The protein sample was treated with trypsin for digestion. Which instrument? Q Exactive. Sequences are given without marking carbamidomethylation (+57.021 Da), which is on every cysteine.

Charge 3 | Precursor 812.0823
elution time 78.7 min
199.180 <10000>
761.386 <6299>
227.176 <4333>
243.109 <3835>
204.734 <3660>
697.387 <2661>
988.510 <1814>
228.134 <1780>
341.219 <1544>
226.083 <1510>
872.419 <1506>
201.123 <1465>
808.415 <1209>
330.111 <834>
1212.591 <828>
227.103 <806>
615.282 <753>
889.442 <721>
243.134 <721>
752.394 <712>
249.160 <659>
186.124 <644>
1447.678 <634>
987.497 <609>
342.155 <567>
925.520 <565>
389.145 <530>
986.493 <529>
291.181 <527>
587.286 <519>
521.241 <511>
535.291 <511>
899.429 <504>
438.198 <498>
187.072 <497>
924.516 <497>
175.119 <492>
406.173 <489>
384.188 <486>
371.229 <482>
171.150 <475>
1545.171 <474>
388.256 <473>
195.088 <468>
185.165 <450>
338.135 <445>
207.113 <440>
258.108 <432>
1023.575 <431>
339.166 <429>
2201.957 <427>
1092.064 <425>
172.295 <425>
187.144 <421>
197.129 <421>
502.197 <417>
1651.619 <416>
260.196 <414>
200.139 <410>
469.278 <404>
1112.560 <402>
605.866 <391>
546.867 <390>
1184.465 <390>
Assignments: 195.088 = internal-GH; 199.180 = a2; 200.139 = internal-LN-CO; 227.103 = internal-PE; 227.176 = b2; 228.134 = internal-LN; 243.109 = internal-NQ; 260.196 = y2; 341.219 = b3; 342.155 = internal-FGH; 371.229 = y3-NH3; 388.256 = y3; 406.173 = internal-NQY; 469.278 = b4; 502.197 = internal-QPEM(ox); 535.291 = y4; 615.282 = internal-PEM(ox)QL; 697.387 = y6-CH4SO; 761.386 = y6; 872.419 = y7-NH3; 889.442 = y7; 924.516 = y8-CH4SO; 925.520 = y8-CH4SO isotope; 988.510 = y8
Peptide: LLNQYFGHLM(ox)NVVQPEM(ox)QLK, strong, 90%
Molecular formula: C109H172N28O31S2
Theoretical neutral mass: 2433.2185 Da
Share of listed intensity explained: 61%
Neutral mass: 2433.225 Da